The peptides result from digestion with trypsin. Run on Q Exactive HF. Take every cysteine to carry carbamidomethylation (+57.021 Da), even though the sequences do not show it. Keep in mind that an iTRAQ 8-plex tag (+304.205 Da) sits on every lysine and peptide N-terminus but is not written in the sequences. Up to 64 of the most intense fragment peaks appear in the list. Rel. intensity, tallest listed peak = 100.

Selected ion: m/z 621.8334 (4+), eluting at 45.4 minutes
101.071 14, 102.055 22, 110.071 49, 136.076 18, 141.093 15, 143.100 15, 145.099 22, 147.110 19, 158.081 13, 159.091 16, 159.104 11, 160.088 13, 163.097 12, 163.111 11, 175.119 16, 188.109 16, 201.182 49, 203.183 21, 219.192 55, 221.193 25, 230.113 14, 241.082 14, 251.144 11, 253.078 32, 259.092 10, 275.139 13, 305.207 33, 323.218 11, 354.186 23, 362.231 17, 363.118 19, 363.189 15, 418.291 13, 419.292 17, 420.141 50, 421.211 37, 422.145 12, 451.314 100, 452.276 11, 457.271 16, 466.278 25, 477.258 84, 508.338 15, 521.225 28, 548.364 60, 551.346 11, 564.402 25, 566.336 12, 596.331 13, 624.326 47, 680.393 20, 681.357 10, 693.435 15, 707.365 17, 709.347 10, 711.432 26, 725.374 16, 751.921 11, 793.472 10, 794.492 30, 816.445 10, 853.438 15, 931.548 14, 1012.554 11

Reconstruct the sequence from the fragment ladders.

Given a precursor m/z of 621.8334 and a charge of 4+, the neutral mass equals 2483.304 Da.

For the y series, read from the C-terminus and start from water plus a proton (19.018):
y1 451.314: +432.296 = K(+304.21)
y2 564.402: +113.088 = L/I
y3 693.435: +129.033 = E
y4 794.492: +101.057 = T
y5 931.548: +137.056 = H
The whole peptide (MH+) lies 1552.76 above the last y ion, matching a gap of unknown composition

From a start of one proton (1.007), the b ions read from the N-terminal end:
b1 362.231: +361.224 = G with the terminal +304.21
b2 477.258: +115.027 = D
b3 624.326: +147.068 = F
b4 725.374: +101.048 = T
b5 853.438: +128.064 = Q

From b 853.438, y 931.548 and the neutral mass: 700.33 = a gap of unknown composition

What the steps support is GDFTQ<700.33>HTELK; they leave the rest open. L stands for leucine or isoleucine, which have the same mass.

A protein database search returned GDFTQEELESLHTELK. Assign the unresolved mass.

- EELESL: calculated 700.328, observed 700.33
The peptide's calculated mass is 2483.301 Da.

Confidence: 99%
Peaks accounted for:
| m/z | ion |
|---|---|
| 451.314 | y1 |
| 564.402 | y2 |
| 693.435 | y3 |
| 794.492 | y4 |
| 931.548 | y5 |
| 466.278 | y5 2+ |
| 566.336 | y7 2+ |
| 751.921 | y10 2+ |
| 816.445 | y11 2+ |
| 362.231 | b1 |
| 477.258 | b2 |
| 624.326 | b3 |
| 725.374 | b4 |
| 853.438 | b5 |
| 457.271 | y5-H2O 2+ |
| 707.365 | b4-H2O |
| 596.331 | a3 |
| 101.071 | Q immonium |
| 102.055 | E immonium |
| 110.071 | H immonium |